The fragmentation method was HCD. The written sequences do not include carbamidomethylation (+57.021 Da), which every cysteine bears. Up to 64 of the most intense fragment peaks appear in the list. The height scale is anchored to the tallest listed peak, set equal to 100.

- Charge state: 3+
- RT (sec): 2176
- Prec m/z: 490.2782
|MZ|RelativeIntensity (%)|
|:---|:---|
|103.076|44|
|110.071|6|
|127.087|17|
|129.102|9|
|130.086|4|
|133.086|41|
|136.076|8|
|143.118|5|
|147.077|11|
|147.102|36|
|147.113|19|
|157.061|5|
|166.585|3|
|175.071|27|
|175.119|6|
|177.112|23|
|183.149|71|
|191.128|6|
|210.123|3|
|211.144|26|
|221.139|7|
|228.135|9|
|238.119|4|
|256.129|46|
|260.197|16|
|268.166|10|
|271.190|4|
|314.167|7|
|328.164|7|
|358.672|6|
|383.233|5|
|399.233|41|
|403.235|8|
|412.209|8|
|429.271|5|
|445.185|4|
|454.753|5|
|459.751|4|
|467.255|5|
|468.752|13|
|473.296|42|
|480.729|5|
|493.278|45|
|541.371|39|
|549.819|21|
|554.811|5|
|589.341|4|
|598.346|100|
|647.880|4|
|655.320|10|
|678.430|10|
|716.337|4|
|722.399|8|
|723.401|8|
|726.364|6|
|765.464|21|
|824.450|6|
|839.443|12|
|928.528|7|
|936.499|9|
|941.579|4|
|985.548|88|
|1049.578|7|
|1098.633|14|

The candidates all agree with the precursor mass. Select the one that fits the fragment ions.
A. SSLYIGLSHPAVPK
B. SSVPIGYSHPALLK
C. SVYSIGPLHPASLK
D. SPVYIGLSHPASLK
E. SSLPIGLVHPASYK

B - SSVPIGYSHPALLK.

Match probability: 99%
Assignments: 110.071 = immonium H; 129.102 = y1-H2O; 130.086 = y1-NH3; 136.076 = immonium Y; 147.077 = a2; 147.113 = y1; 157.061 = b2-H2O; 175.071 = b2; 183.149 = internal PI-CO; 211.144 = internal PI; 256.129 = b3-H2O; 260.197 = y2; 268.166 = internal PIG; 271.190 = y5^2; 383.233 = y7^2; 399.233 = y11^3; 445.185 = internal GYSH; 493.278 = y9^2; 541.371 = y5; 549.819 = y10^2; 589.341 = y11-H2O^2; 598.346 = y11^2; 647.880 = y12^2; 655.320 = internal PIGYSH; 678.430 = y6; 765.464 = y7; 928.528 = y8; 985.548 = y9; 1098.633 = y10